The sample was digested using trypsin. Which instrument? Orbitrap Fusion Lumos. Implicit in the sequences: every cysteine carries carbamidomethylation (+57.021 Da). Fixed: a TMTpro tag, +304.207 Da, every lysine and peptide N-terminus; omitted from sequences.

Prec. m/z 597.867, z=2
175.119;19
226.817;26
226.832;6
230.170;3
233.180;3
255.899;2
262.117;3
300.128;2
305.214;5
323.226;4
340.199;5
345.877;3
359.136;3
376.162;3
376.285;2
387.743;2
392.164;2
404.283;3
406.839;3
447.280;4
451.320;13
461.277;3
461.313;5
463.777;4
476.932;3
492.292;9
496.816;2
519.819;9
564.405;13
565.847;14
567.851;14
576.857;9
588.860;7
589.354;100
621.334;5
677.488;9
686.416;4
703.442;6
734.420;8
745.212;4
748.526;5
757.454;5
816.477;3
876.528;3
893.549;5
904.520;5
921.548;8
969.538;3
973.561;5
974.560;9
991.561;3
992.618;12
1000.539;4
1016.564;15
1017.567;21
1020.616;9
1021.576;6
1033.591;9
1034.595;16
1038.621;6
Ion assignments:
175.119,y(1)
305.214,whole tag
387.743,b(4) 2+
461.277,b(5) 2+
461.313,b(1)
492.292,y(4)
588.860,precursor-H2O 2+
589.354,precursor-NH3 2+
621.334,y(5)
686.416,b(3)-NH3
703.442,b(3)
734.420,y(6)
757.454,b(4)-NH3
893.549,a(5)
904.520,b(5)-NH3
921.548,b(5)
992.618,a(6)
1020.616,b(6)
Plausible peptides:
* RLEAFVR 98%
Formula: C48[13C]7H92N14[15N]2O13 | Monoisotopic mass: 1193.7205 Da | Cleavages seen: 6 of 6 | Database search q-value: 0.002 | Precursor neutral mass: 1193.719 Da | Order not shown by the fragments: none